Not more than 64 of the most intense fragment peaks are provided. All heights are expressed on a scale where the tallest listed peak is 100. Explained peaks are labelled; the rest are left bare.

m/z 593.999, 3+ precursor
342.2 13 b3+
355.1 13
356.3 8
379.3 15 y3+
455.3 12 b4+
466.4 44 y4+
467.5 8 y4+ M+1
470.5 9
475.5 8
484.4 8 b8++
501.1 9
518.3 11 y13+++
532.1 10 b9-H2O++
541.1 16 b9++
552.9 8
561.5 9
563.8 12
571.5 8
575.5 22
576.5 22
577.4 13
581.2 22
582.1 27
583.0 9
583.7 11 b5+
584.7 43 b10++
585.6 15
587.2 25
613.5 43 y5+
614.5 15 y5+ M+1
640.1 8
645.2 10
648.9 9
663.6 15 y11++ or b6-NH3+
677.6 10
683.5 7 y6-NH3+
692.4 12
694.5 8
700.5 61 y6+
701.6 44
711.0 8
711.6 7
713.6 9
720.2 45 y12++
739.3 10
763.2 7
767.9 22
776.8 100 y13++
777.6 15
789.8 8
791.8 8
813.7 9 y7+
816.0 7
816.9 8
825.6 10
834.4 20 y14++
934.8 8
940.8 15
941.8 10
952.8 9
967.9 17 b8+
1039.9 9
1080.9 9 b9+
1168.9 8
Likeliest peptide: LDILKPWTLSFSFGR, 99%
Formula: C86H130N20O21 | Explained intensity: 51% | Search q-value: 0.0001 | Observed mass: 1778.975 Da

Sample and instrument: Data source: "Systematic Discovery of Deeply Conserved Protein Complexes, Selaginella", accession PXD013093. This one is from Selaginella moellendorffii. Sample conditions: run type: fraction series; material: green tissue; extract: native protein extract, size exclusion chromatography; fraction: SEC fraction 26. Digest: trypsin. Spectra were acquired on Orbitrap Fusion Lumos. Fragment tolerance: 0.5 m/z.